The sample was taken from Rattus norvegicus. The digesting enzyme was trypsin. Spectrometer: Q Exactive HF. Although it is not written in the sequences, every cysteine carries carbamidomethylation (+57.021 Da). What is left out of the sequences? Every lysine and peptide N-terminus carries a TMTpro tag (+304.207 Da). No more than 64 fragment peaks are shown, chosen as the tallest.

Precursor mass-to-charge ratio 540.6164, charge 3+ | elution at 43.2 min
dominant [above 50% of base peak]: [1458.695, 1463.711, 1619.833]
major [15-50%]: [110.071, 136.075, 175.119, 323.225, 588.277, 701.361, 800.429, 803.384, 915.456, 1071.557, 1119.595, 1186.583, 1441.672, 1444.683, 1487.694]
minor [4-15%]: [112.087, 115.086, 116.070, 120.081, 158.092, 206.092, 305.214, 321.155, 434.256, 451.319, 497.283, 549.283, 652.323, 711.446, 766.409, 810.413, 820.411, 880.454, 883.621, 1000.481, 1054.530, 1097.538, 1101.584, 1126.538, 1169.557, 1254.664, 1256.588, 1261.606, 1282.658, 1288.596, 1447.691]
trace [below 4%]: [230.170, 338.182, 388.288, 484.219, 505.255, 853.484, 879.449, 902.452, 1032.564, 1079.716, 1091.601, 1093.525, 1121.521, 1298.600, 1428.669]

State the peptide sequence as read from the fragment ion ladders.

Precursor: m/z 540.6164; charge: 3+; neutral mass: 1618.827 Da.

y series read C-terminus first; origin at water plus a proton (19.018):
y1 175.119: +156.101 = R
y2 338.182: +163.063 = Y
y4 588.277: +250.095 = possibly S + Y (order not shown)
y5 701.361: +113.084 = L/I
y6 800.429: +99.068 = V
y7 915.456: +115.027 = D
y8 1071.557: +156.101 = R
y9 1186.583: +115.026 = D
From the final y ion to the full peptide (MH+): 433.25 = E with the terminal +304.21

The b series goes from the N-terminus, and its starting value is a proton (1.007):
b1 434.256: +433.249 = E with the terminal +304.21
b2 549.283: +115.027 = D
b4 820.411: +271.128 = possibly D + R (order not shown)
b6 1032.564: +212.153 = possibly L/I + V (order not shown)
b7 1119.595: +87.031 = S
b8 1282.658: +163.063 = Y
From the final b ion to the full peptide (MH+, water subtracted): 319.17 = possibly R + Y (order not shown)

The spectrum is assigned to EDRDVLSYYR, calculated mass 1618.828 Da. Note that the steps do not separate L from I.

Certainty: 0.99
Explained peaks: 112.087 R-NH3 immonium; 136.075 Y immonium; 158.092 y1-NH3+; 175.119 y1+; 305.214 whole tag; 321.155 y2-NH3+; 338.182 y2+; 434.256 b1+; 484.219 y3-NH3+; 549.283 b2+; 588.277 y4+; 701.361 y5+; 800.429 y6+; 803.384 b4-NH3+; 820.411 b4+; 902.452 b5-NH3+; 915.456 y7+; 1032.564 b6+; 1054.530 y8-NH3+; 1071.557 y8+; 1091.601 a7+; 1101.584 b7-H2O+; 1119.595 b7+; 1169.557 y9-NH3+; 1186.583 y9+; 1254.664 a8+; 1282.658 b8+; 1619.833 p+